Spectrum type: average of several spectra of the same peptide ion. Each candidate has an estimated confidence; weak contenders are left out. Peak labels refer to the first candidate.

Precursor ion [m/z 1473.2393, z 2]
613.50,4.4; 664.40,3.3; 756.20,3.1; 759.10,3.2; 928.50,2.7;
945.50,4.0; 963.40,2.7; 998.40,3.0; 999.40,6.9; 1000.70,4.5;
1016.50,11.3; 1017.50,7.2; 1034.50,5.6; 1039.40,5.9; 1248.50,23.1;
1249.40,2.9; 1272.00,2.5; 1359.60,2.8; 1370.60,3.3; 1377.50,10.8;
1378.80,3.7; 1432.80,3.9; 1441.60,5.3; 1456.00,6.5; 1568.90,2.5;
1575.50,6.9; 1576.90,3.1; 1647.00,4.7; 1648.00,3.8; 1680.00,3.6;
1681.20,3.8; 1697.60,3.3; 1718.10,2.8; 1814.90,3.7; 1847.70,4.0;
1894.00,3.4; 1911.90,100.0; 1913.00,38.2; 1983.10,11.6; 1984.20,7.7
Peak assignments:
mz,ion
664.40,a7
945.50,b10-H2O
963.40,b10
1016.50,b11-H2O
1034.50,b11
1248.50,y10
1249.40,y10 isotope
1359.60,y11-H2O
1370.60,b15
1377.50,y11
1441.60,a16
1568.90,b17
1697.60,b18
1814.90,y16
1894.00,y17-H2O
1911.90,y17
1913.00,y17 isotope
1983.10,y18
1984.20,y18 isotope
Plausible peptides:
1) QFQSGGSVATAPPAAVVEPINEM(+15.99)YLPQK (90%)
Modified residues: oxidation on M23; Molecular formula: C131H205N33O42S; Backbone bonds with an ion: 6 of 27; From protein: Tryptophan synthase (trp2, O13831); Location: 275-302; Order taken from the database: Q1-T10, P13-A15, P19-K28

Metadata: Source species: Schizosaccharomyces pombe. Ion dissociation was performed by CID. Fragment masses are of low resolution, good to about 0.5 m/z.